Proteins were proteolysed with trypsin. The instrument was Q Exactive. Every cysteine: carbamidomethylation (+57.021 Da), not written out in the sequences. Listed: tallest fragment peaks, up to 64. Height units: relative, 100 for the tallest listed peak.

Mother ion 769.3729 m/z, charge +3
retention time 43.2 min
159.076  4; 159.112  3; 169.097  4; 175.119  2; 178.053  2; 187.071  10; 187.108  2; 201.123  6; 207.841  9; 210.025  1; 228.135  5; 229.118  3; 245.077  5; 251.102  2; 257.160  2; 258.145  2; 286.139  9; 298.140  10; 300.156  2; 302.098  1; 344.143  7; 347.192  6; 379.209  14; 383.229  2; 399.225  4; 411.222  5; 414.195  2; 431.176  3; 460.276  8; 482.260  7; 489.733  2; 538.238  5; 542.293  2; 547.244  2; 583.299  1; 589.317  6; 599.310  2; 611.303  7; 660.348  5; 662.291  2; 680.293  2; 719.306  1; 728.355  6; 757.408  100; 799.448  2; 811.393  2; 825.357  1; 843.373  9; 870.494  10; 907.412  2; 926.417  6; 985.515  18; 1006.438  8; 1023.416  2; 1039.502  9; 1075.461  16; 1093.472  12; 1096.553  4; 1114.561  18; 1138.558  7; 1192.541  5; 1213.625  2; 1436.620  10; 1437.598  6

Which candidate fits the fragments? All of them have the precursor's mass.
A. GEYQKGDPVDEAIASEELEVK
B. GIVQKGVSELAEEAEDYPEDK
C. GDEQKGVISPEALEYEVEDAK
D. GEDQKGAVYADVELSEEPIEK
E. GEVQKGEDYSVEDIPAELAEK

Chosen: E (GEVQKGEDYSVEDIPAELAEK).

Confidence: 99%
Interpreted peaks:
y7 757.408
y9 985.515
y10 1114.561
b10-H2O 1075.461
y7++ 379.209
b10 1093.472
internal PAE 298.140
b2 187.071
y8 870.494
b13 1436.620
b8 843.373
b3 286.139
y4 460.276
b9 1006.438
internal PAELAE 611.303
internal VED 344.143
internal PAELA 482.260
internal EV-CO 201.123
y5 589.317
y3 347.192
b7 728.355
internal ED 245.077
y6 660.348
internal IPAE 411.222
b10-H2O++ 538.238
b11 1192.541
internal VQ 228.135
a2 159.076
internal PA 169.097
y10-H2O 1096.553
internal SVED 431.176
internal SV-CO 159.112
internal EV 229.118
internal SV 187.108
internal YS 251.102
a3 258.145
b4 414.195
b5 542.293
y11 1213.625
b6++ 300.156
b10++ 547.244
internal QK 257.160
b6 599.310
b8-H2O 825.357
internal GED 302.098